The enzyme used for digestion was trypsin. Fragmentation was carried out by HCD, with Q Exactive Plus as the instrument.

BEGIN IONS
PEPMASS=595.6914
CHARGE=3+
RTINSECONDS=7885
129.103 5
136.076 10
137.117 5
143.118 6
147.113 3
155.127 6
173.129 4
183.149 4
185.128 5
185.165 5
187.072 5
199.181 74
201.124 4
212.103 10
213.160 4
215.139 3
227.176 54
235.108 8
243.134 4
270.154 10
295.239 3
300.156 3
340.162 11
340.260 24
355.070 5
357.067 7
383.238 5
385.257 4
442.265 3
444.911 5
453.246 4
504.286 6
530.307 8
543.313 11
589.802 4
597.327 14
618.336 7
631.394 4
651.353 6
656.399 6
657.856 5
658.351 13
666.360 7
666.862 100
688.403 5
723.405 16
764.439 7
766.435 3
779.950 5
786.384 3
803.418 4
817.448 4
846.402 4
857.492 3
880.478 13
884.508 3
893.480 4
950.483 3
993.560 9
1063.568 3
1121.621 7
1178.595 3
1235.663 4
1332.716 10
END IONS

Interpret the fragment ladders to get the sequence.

With m/z 595.6914 and charge 3+, the precursor has a neutral mass of 1784.052 Da.

The y ions, taken from the C-terminus, build up from water plus a proton (19.018):
y1 155.127: +136.109 = K(+8.01)
y2 270.154: +115.027 = D
y3 383.238: +113.084 = L/I
y4 530.307: +147.069 = F
y6 766.435: +236.128 = a gap consistent with H + V
y7 880.478: +114.043 = N
y8 993.560: +113.082 = L/I
y9 1121.621: +128.061 = Q
y10 1235.663: +114.042 = N
y11 1332.716: +97.053 = P
Whole peptide (MH+) minus the last y ion: 452.34 = an open gap

b series read N-terminus first; origin at a proton (1.007):
b2 227.176: +226.169 = a mass that would fit L/I + L/I
b3 340.260: +113.084 = L/I

b 340.260 plus y 1332.716 differs from the neutral mass plus two protons by 113.09 = L/I

These singly charged ions give only part of the sequence: [226.169]LLPNQLN[236.128]FLDK[Label:13C(6)15N(2)]. Mass does not tell L from I, so L stands for either.

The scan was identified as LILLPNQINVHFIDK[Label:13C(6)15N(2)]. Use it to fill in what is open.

The gap of 226.169 is LI, calculated 226.168.
The gap of 236.128 is VH, calculated 236.127.
Whole peptide: calculated 1784.044 Da, measured 1784.052.

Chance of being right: 99%
Assignments: 137.117 = y1-H2O+, 155.127 = y1+, 199.181 = a2+, 212.103 = PN internal, 227.176 = b2+, 270.154 = y2+, 340.162 = PNQ internal, 340.260 = b3+, 383.238 = y3+, 453.246 = LPNQ internal, 530.307 = y4+, 618.336 = y10++, 657.856 = y11-H2O++, 658.351 = y11-NH3++, 666.360 = PNQINV internal, 666.862 = y11++, 723.405 = y12++, 766.435 = y6+, 779.950 = y13++, 880.478 = y7+, 993.560 = y8+, 1121.621 = y9+, 1235.663 = y10+, 1332.716 = y11+